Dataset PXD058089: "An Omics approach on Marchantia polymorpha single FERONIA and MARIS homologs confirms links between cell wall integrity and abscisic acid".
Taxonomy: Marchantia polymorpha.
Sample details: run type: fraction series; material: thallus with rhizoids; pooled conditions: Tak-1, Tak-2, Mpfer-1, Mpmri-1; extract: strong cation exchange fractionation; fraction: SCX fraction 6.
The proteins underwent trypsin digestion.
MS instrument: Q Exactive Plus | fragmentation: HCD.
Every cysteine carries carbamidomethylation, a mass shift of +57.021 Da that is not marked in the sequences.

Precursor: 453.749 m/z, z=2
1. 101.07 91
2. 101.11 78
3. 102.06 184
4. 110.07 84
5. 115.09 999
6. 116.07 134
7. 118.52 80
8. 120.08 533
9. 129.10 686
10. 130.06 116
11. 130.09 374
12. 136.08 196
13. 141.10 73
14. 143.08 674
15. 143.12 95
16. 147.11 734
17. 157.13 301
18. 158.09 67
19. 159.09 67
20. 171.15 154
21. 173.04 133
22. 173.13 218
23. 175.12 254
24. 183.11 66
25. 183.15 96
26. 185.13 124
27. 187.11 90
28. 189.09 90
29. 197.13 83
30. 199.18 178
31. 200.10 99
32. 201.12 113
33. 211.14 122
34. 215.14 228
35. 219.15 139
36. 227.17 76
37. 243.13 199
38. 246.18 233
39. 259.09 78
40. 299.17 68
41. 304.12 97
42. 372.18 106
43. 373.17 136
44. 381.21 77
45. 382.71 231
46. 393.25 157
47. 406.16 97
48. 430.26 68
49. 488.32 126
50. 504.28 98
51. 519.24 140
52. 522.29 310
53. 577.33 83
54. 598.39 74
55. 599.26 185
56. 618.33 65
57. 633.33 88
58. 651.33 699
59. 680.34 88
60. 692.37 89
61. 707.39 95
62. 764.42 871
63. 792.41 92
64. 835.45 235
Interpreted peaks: 147.11: y1, 246.18: y2, 393.25: y3, 522.29: y4, 651.33: y5, 764.42: y6, 382.71: y6++, 835.45: y7, 143.08: b2, 129.10: y1-H2O, 130.09: y1-NH3, 504.28: y4-H2O, 633.33: y5-H2O, 115.09: a2, 157.13: int AL-CO, 185.13: int AL, 215.14: int LE-CO, 243.13: int LE, 259.09: int EE, 372.18: int LEE, 406.16: int EEF, 519.24: int LEEF, 101.11: imm. K, 102.06: imm. E, 120.08: imm. F
Proposed peptides:
1. AALEEFVK 99%
Backbone bonds with an ion: 7 of 7
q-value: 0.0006
Order not fixed by the main ion series: none